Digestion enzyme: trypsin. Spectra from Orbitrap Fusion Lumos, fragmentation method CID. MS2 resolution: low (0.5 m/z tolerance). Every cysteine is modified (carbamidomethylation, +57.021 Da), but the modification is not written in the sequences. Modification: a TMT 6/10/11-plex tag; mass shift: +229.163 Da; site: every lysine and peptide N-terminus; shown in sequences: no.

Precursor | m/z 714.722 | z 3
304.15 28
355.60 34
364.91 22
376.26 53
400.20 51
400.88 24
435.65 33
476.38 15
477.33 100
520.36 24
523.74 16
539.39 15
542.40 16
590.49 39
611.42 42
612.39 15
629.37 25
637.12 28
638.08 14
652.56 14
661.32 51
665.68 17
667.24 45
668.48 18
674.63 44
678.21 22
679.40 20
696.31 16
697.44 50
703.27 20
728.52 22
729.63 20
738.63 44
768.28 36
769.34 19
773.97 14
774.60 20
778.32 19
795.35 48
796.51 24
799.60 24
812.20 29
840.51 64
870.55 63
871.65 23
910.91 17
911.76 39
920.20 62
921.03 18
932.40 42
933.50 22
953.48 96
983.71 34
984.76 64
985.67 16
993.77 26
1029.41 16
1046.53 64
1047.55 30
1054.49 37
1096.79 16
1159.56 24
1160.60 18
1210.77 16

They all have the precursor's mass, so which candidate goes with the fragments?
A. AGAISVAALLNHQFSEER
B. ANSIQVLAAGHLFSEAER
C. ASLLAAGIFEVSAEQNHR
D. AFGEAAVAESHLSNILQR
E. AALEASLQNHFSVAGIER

Option A.

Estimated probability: 0.99
Fragment matches:
* 304.15 = y2
* 520.36 = y4
* 667.24 = y5
* 795.35 = y6
* 932.40 = y7
* 1046.53 = y8
* 523.74 = y8(2+)
* 1159.56 = y9
* 637.12 = y10(2+)
* 542.40 = b4
* 629.37 = b5
* 728.52 = b6
* 364.91 = b6(2+)
* 799.60 = b7
* 870.55 = b8
* 983.71 = b9
* 1096.79 = b10
* 1210.77 = b11
* 674.63 = b12(2+)
* 738.63 = b13(2+)
* 812.20 = b14(2+)
* 920.20 = b16(2+)
* 984.76 = b17(2+)
* 778.32 = y6-17
* 1029.41 = y8-17
* 611.42 = b5-18
* 612.39 = b5-18+i
* 796.51 = y6+i
* 871.65 = b8+i
* 933.50 = y7+i
* 1047.55 = y8+i
* 1160.60 = y9+i